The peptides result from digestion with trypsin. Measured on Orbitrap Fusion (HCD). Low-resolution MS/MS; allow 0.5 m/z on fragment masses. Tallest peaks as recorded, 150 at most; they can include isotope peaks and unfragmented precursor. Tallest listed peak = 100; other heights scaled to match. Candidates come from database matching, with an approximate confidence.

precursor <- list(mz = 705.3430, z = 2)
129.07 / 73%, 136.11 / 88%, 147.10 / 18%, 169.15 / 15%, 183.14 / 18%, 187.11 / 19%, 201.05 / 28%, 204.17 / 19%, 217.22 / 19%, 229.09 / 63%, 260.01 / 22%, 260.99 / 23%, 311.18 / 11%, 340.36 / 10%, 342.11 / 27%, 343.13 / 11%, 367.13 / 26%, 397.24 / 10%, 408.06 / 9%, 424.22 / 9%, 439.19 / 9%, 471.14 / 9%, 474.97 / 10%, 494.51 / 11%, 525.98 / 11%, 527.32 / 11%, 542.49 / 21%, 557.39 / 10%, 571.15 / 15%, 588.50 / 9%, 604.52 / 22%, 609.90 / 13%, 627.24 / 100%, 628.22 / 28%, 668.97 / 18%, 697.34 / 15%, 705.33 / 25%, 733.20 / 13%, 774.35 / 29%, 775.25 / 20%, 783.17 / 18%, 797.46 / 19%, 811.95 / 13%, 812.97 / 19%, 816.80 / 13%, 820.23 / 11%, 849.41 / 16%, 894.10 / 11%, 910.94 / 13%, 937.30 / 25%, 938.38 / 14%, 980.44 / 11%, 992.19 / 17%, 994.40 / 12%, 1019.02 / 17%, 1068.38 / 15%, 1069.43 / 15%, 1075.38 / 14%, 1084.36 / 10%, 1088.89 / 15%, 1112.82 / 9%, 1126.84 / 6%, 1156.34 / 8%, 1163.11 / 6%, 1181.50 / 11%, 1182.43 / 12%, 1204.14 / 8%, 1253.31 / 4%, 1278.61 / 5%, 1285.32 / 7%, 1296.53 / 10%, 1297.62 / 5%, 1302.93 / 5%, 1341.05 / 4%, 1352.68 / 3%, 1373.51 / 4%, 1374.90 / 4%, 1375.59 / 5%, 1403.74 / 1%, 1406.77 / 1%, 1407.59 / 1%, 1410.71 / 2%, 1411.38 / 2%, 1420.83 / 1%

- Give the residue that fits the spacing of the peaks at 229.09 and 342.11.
  It works out to 113.02, which fits leucine or isoleucine (L/I) (residue mass 113.08).

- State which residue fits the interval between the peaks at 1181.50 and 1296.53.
  The gap is 115.03, which matches aspartate (D), residue mass 115.03.

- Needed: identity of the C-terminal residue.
  It is lysine (K).

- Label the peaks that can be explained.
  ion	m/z
y5	627.24
Y immonium	136.11
y1-18	129.07
b2	229.09
y6	774.35
a2	201.05
y5 M+1	628.22
b3	342.11
y3	367.13
y7	937.30
y2	204.17
b6	783.17
y1	147.10
y8	1068.38
y7 M+1	938.38
y9	1181.50
y10	1296.53
y10-18	1278.61
y10 M+1	1297.62

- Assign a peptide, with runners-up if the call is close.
  IDLMYFPYYGK
Assignment confidence: almost certain, 99%

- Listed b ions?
  b2, b3 and b6.

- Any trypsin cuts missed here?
  No site was missed.